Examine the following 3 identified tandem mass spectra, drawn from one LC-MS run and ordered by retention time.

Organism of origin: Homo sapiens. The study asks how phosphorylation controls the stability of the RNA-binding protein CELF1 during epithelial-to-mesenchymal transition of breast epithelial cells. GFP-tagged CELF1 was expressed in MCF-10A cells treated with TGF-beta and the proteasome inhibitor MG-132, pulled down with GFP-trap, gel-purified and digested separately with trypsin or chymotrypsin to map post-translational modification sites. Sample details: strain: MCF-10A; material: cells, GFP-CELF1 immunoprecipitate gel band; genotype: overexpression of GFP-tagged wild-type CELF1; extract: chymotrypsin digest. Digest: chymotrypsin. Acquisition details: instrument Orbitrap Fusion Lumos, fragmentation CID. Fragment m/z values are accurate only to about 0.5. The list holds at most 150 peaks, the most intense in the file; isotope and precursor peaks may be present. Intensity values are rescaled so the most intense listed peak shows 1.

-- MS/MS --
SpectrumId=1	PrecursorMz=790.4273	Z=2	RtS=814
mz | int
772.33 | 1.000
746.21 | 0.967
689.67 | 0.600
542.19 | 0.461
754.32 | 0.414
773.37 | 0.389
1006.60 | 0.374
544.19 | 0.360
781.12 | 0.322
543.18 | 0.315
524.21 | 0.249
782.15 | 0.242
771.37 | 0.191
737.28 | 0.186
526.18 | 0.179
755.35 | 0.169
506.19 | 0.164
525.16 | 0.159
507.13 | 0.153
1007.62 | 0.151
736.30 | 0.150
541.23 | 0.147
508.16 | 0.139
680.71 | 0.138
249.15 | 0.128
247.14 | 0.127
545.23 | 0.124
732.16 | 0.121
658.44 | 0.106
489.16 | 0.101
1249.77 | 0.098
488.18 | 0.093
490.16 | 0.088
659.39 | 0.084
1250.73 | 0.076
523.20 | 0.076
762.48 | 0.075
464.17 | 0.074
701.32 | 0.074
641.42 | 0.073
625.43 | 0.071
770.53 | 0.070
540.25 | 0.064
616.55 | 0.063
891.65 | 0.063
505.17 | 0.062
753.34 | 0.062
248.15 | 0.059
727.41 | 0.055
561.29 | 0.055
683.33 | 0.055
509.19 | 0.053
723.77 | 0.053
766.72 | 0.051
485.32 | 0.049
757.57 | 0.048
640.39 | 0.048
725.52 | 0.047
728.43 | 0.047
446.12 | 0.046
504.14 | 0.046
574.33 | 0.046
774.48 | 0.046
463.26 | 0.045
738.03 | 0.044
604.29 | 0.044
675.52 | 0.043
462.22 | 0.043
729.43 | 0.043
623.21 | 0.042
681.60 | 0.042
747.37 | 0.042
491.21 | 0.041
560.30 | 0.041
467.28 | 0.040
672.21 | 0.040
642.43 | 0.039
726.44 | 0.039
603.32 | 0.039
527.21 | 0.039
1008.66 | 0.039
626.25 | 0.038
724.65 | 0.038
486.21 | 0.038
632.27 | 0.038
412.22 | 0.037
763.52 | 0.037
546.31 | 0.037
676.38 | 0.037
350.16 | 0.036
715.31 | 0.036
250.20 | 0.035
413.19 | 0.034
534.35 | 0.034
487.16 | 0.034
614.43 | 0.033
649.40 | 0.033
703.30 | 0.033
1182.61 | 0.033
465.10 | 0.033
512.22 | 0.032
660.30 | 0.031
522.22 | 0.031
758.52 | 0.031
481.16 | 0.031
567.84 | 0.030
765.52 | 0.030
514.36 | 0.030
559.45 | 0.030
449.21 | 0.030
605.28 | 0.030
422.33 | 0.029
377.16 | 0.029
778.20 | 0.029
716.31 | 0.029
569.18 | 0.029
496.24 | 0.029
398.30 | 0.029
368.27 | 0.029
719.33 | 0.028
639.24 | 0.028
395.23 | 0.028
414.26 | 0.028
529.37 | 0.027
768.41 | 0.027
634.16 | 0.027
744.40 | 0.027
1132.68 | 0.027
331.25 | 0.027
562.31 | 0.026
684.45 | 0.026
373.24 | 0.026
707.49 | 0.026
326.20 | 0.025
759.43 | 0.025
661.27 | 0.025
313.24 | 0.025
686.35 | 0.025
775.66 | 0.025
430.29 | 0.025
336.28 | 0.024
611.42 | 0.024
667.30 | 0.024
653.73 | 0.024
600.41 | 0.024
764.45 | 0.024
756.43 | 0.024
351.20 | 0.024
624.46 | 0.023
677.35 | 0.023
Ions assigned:
- y3, 331.25
- y4, 430.29
- y6, 574.33
- y11, 1182.61
- b3, 398.30
- b5, 649.40
- b6, 762.48
- b7, 891.65
- b8, 1006.60
- b11, 1249.77
- b13^2+, 746.21
- b5-NH3, 632.27
- b6-H2O, 744.40
- y7 or b12^2+, 689.67
- precursor-H2O^2+, 781.12
- b6 M+1, 763.52
- b8 M+1, 1007.62
- b11 M+1, 1250.73
Peptide call: KIRHNIEDGSVQLA (99%)

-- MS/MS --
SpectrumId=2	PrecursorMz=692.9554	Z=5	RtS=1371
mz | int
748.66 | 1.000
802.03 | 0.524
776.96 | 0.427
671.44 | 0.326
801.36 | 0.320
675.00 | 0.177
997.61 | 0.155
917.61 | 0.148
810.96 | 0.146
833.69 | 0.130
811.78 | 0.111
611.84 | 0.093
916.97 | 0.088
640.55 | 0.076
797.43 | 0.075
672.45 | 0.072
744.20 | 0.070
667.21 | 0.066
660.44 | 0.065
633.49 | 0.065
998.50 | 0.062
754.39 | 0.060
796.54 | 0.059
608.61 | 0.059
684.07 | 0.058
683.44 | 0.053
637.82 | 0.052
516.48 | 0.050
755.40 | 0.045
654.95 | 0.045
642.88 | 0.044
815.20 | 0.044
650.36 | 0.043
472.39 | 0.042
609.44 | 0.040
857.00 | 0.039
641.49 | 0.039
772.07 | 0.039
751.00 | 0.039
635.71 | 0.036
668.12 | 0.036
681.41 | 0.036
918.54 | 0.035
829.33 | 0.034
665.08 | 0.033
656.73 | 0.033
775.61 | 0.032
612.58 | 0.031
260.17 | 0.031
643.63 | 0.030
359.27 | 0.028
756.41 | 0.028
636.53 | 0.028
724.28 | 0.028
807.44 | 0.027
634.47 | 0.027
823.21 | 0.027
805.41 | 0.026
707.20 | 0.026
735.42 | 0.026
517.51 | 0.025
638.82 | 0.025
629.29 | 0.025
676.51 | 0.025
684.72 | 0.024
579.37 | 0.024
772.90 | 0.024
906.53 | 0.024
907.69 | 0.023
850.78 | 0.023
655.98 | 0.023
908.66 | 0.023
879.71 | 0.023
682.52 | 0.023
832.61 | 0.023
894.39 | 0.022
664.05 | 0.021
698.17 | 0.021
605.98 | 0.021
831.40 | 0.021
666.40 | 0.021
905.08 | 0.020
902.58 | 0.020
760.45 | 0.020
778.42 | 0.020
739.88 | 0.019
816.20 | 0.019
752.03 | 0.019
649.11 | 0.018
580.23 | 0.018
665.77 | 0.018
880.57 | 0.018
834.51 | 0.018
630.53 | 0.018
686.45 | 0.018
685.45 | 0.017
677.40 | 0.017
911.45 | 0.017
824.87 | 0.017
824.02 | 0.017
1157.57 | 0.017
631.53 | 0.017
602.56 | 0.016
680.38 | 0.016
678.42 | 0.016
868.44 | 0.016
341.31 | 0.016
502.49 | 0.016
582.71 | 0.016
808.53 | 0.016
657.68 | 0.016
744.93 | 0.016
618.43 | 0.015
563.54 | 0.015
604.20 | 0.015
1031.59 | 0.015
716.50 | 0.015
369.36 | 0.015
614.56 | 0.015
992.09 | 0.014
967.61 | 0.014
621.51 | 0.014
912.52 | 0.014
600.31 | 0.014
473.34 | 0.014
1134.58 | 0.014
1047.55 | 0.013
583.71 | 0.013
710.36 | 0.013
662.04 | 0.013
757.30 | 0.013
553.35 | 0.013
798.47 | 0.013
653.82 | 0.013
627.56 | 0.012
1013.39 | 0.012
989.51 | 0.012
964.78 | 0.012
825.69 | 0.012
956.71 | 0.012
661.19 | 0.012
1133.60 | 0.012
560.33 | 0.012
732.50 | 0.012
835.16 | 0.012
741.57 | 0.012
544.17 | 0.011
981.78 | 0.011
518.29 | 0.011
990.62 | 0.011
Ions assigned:
- y6, 807.44
- y7, 906.53
- y16^2+, 916.97
- y16^3+, 611.84
- y21^3+, 810.96
- y26^3+, 997.61
- b2, 260.17
- b3, 359.27
- b4, 472.39
- b8, 894.39
- b4 M+1, 473.34
- y6 M+1, 808.53
Peptide call: MKVLPGMHHPIQMKPADSEKNNAVEDRKLF (99%)

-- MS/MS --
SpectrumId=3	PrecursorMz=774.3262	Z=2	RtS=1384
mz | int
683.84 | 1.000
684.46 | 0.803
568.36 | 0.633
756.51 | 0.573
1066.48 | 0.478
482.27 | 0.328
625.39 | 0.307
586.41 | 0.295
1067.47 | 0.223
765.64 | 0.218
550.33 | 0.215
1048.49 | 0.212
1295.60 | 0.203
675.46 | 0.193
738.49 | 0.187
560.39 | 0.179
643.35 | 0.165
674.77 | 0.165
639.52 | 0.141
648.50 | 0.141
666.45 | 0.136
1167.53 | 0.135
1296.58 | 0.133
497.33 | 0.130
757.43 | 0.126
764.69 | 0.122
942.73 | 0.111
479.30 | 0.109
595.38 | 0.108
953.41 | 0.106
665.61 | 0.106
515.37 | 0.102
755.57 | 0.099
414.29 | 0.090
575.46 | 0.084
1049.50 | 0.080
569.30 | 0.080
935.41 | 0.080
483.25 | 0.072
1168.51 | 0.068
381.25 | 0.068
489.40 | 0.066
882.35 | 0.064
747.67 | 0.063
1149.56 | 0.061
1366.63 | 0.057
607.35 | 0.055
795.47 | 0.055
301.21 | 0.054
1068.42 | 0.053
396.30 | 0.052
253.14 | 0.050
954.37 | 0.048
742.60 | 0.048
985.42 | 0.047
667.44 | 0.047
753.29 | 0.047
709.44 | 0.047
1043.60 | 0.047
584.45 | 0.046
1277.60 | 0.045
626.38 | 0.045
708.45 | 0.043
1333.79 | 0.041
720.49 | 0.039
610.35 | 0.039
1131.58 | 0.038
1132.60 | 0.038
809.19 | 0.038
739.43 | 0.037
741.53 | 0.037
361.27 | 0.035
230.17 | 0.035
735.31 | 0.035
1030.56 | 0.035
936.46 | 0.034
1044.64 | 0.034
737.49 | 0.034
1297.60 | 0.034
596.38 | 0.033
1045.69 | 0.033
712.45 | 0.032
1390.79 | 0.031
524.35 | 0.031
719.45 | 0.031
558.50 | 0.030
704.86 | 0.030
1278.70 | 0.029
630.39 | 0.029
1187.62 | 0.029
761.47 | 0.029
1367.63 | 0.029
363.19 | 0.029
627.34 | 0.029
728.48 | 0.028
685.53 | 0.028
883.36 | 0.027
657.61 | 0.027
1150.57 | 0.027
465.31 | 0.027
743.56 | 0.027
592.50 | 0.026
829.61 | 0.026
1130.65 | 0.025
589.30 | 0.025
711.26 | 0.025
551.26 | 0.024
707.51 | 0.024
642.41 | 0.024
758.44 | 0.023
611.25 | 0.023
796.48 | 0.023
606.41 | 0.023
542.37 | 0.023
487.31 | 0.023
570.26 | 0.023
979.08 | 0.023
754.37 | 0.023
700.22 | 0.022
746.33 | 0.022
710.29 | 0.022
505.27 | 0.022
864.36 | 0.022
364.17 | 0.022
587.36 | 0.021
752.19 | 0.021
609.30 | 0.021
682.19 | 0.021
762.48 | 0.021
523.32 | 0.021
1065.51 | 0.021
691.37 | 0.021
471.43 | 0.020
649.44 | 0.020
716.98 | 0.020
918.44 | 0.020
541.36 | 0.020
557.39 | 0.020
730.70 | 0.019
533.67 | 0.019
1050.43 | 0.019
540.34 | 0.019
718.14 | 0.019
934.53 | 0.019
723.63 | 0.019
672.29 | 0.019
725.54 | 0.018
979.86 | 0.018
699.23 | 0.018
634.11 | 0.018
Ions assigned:
- y2, 253.14
- y3, 381.25
- y4, 482.27
- y5, 595.38
- y6, 666.45
- y7, 795.47
- y9, 1043.60
- y11, 1187.62
- b4, 361.27
- b6, 505.27
- b8, 753.29
- b9, 882.35
- b10, 953.41
- b11, 1066.48
- b12, 1167.53
- b13, 1295.60
- b14, 1366.63
- y3-H2O, 363.19
- b6-H2O, 487.31
- b7-NH3, 589.30
- b8-H2O, 735.31
- b9-H2O, 864.36
- b10-H2O, 935.41
- b11-H2O, 1048.49
- b12-H2O, 1149.56
- b13-H2O, 1277.60
- precursor-H2O^2+, 765.64
- y4 M+1, 483.25
- y5 M+1, 596.38
- y6 M+1, 667.44
- b8 M+1, 754.37
- y7 M+1, 796.48
- b9 M+1, 883.36
- b10 M+1, 954.37
- y9 M+1, 1044.64
- b11 M+1, 1067.47
- b12 M+1, 1168.51
- b13-H2O M+1, 1278.70
- b13 M+1, 1296.58
- b14 M+1, 1367.63
Peptide call: SN[Deamidated]GTGSTM[Oxidation]EALTQAY (95%)